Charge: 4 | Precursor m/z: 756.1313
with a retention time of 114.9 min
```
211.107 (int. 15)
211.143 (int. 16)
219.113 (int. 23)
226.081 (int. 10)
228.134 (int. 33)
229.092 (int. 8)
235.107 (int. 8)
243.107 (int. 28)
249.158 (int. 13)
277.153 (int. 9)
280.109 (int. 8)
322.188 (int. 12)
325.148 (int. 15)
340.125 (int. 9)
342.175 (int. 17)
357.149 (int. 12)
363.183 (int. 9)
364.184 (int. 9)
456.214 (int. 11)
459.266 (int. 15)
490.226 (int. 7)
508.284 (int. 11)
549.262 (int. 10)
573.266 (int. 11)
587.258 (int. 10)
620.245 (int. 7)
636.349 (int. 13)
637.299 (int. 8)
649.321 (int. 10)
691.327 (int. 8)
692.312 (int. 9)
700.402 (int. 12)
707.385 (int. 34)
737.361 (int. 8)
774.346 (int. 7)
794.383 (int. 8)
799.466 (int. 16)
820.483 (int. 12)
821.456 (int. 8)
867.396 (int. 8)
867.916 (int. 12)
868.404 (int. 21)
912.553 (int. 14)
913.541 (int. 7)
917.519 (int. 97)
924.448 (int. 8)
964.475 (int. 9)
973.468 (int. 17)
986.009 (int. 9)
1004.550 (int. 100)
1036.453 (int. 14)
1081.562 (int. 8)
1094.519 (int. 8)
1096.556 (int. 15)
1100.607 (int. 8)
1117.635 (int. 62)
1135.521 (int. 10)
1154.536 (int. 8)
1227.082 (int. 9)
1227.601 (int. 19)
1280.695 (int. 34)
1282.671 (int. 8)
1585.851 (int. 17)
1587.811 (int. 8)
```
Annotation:
322.188,y2
508.284,y4
636.349,y5
707.385,y6
820.483,y7
917.519,y8
459.266,y8(2+)
1004.550,y9
1117.635,y10
1280.695,y11
1585.851,y14
986.009,y17(2+)
1227.082,y21(2+)
228.134,b2
342.175,b3
1100.607,y10-NH3
211.107,b2-NH3
325.148,b3-NH3
211.143,internal PI
229.092,internal NN
243.107,internal NQ
249.158,internal YL-CO
277.153,internal YL
357.149,internal NNQ
364.184,internal YLS
490.226,internal QVFD
Peptide candidates:
- INNQVFDGYHFTPAHYLSPIAQSVFR - high
Modified residues: none
Chemical formula: C141H201N37O38
Theoretical neutral mass: 3020.4933 Da
Precursor error: +0.9 ppm
Intensity explained: 61%
Bond coverage: 14 of 25
Order taken from the database: I1-N2, Q4-V5, F6-Y9, H10-T12, P13-H15, S23-V24, F25-R26

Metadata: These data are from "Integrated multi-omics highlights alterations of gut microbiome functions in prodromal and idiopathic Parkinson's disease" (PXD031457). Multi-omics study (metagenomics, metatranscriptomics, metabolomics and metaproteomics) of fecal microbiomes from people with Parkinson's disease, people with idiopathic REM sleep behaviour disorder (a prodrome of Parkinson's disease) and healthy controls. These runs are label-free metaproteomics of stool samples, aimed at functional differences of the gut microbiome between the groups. Recorded for this sample: organism: human gut metagenome; material: feces. Protease: trypsin. The experiment used Q Exactive HF as its mass spectrometer.